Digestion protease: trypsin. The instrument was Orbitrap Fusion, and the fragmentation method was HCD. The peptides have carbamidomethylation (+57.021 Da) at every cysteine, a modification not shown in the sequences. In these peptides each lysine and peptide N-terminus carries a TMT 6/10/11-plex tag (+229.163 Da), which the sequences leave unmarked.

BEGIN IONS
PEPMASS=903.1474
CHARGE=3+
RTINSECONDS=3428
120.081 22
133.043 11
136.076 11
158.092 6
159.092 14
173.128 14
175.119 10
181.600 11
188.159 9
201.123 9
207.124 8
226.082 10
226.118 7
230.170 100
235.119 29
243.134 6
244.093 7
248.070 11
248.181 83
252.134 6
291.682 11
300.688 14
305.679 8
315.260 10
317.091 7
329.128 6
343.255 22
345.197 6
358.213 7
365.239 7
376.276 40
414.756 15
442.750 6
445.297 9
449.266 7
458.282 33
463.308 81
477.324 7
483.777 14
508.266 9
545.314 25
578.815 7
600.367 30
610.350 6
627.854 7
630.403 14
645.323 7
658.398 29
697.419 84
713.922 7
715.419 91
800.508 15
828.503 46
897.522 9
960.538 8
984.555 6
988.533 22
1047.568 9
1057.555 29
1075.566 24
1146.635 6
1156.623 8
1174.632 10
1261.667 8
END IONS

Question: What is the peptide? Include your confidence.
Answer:
* LDSLGLCSVSCSLEFIPHSK (confident, 99%)

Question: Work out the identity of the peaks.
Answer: 376.276 = y1, 463.308 = y2, 600.367 = y3, 300.688 = y3(2+), 697.419 = y4, 343.255 = b1, 458.282 = b2, 545.314 = b3, 658.398 = b4, 715.419 = b5, 828.503 = b6, 988.533 = b7, 1075.566 = b8, 1174.632 = b9, 1261.667 = b10, 445.297 = y2-H2O, 291.682 = y3-H2O(2+), 1057.555 = b8-H2O, 1156.623 = b9-H2O, 315.260 = a1, 630.403 = a4, 800.508 = a6, 960.538 = a7, 1047.568 = a8, 1146.635 = a9, 173.128 = int. SL-CO, 201.123 = int. SL, 207.124 = int. PH-CO, 235.119 = int. PH, 243.134 = int. LE, 248.070 = int. CS, 358.213 = int. FIP, 120.081 = imm(F), 133.043 = imm(C(cam)), 230.170 = intact tag

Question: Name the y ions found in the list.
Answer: y1, y2, y3 and y4.